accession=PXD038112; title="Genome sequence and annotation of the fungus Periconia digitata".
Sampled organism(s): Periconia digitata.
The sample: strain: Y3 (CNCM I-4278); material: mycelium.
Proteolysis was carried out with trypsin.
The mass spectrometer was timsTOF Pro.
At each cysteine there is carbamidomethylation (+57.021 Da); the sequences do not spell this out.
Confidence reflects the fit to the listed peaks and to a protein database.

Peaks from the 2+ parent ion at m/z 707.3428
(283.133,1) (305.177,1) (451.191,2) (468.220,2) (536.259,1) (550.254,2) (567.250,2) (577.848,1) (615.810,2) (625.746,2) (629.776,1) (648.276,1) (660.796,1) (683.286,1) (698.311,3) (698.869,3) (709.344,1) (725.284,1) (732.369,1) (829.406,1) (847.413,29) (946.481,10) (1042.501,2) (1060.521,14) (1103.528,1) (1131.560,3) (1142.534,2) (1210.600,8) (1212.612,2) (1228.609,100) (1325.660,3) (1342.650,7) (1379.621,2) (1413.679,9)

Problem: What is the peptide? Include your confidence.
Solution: ANPANVDADQISAK
Est. probability: 0.99

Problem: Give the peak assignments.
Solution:
305.18  y3+
847.41  y8+
946.48  y9+
1060.52  y10+
1131.56  y11+
1228.61  y12+
1342.65  y13+
468.22  b5+
829.41  y8-H2O+
1042.50  y10-H2O+
1210.60  y12-H2O+
451.19  b5-NH3+
550.25  b6-NH3+

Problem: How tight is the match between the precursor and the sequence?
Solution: From the calculated m/z, 707.3521, an error of -13.1 ppm follows.

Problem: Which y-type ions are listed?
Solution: y3, y8, y9, y10, y11, y12 and y13.

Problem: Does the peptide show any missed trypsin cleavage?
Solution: None present.

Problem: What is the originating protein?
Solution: SHSP domain-containing protein (PDIGIT_LOCUS9498, A0A9W4UIM8), residues 347 to 360.